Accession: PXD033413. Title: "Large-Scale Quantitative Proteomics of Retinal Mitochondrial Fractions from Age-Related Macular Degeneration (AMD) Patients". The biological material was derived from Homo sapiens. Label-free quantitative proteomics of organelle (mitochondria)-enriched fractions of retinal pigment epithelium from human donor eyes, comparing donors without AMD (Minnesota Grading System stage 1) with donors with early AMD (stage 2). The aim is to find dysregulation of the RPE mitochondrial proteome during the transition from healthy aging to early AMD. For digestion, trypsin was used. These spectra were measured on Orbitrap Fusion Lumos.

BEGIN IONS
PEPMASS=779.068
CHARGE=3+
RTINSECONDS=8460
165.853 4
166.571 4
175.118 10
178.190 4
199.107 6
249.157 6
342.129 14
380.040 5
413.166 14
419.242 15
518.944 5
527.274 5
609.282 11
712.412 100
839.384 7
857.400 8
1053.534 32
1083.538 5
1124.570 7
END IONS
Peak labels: 175.12: y1, 419.24: y3, 712.41: y6, 1053.53: y9, 527.27: y9(2+), 1124.57: y10, 342.13: internal EDP, 413.17: internal PAED, 609.28: internal PAEDPV
Possible identities:
  GAPAEDPVFTILAPEDPPVPFR (low, 60%)